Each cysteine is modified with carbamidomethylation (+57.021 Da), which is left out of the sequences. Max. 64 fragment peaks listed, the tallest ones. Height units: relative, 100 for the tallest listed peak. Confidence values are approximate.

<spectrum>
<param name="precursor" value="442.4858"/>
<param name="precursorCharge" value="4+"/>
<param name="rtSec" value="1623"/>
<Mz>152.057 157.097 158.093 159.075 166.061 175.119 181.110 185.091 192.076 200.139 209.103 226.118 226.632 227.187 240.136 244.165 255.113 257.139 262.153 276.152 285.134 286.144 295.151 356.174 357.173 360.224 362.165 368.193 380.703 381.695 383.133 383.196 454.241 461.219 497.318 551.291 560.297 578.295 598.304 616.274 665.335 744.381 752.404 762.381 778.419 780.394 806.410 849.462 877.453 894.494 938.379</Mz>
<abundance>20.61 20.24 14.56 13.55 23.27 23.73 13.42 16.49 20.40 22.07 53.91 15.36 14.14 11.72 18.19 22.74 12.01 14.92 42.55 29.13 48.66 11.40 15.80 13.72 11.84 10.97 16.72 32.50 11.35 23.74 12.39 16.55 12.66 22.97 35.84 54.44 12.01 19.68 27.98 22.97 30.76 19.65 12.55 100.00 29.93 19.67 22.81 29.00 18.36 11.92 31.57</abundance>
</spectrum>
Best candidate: PERPAPSAAKPSSMNVK
ID confidence: 0.99
Mods: none
Formula: C75H127N23O24S
Cleavages seen: 10 of 16
Protein match: Transcriptional regulator, IclR family (Rmet_4394, Q1LF17)
Position in protein: 80-96
Taxon: Cupriavidus metallidurans
Precursor neutral mass: 1765.914 Da
Order not fixed by the main ion series: P1-R3, P4-A5, S13-M14, N15-K17
Identified fragments:
360.224 → y3 +NVK
578.295 → y5 +SM
665.335 → y6 +S
762.381 → y7 +P
381.695 → y7(2+)
560.297 → y11(2+)
383.196 → b3 +PER
551.291 → b5 +PA
276.152 → b5(2+)
368.193 → b7(2+) +PS
806.410 → b8 +A
877.453 → b9 +A
744.381 → y7-H2O
778.419 → a8
849.462 → a9
454.241 → internal ERPA
616.274 → internal PSSMNV

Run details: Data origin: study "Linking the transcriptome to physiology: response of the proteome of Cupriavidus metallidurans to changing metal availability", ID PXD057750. The sample was prepared from Cupriavidus metallidurans CH34. Cupriavidus metallidurans CH34 and its plasmid-free derivative AE104 were challenged with a toxic metal mix or starved of metals with EDTA and compared with untreated controls. Label-free bottom-up proteomics measured the proteome changes after 3 hours (1.5 cell duplications), in soluble and membrane fractions. Sample details: medium: Tris-buffered mineral salt medium with sodium gluconate. Proteins were proteolysed with trypsin. How were the spectra acquired? On Orbitrap Exploris 480, using HCD.